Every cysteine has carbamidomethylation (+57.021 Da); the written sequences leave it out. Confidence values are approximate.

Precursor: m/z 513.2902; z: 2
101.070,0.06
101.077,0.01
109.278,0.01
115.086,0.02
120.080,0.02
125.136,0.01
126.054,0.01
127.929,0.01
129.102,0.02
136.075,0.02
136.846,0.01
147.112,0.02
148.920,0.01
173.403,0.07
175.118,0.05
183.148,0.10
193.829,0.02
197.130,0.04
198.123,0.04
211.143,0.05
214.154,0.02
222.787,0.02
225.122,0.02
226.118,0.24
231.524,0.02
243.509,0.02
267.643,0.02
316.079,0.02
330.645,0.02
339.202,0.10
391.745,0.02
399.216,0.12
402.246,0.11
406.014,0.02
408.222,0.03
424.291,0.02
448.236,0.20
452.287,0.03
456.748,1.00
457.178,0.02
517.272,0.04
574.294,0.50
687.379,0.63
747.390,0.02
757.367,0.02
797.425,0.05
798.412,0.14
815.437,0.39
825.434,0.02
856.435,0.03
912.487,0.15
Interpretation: LPQIGDNIR
P(correct): 99%
Next best: none
Mods: none; Elemental formula: C44H76N14O14; Precursor mass error: -0.7 ppm; Intensity explained: 87%; Bonds covered: 7 of 8; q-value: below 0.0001; Protein match: Molybdopterin molybdenumtransferase (moeA, A0A0D8FYS6); Protein positions: 125-133; Organism: Ferrimicrobium acidiphilum; Precursor neutral mass: 1024.566 Da
Ion assignments: 101.070 [imm(Q)] | 175.118 [y1+] | 183.148 [a2+] | 198.123 [int. PQ-CO] | 211.143 [b2+] | 226.118 [int. PQ] | 339.202 [b3+] | 399.216 [y7-H2O++] | 402.246 [y3+] | 408.222 [y7++] | 424.291 [a4+] | 448.236 [y8-NH3++] | 452.287 [b4+] | 456.748 [y8++] | 517.272 [y4+] | 574.294 [y5+] | 687.379 [y6+] | 797.425 [y7-H2O+] | 798.412 [y7-NH3+] | 815.437 [y7+] | 912.487 [y8+]

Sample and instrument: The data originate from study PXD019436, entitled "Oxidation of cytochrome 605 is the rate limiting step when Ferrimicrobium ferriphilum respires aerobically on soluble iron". Biological source: Ferrimicrobium acidiphilum DSM 19497. Recorded for this sample: strain: DSM 19497; material: cells. The protein sample was treated with trypsin for digestion. Acquisition details: instrument Orbitrap Fusion, fragmentation HCD.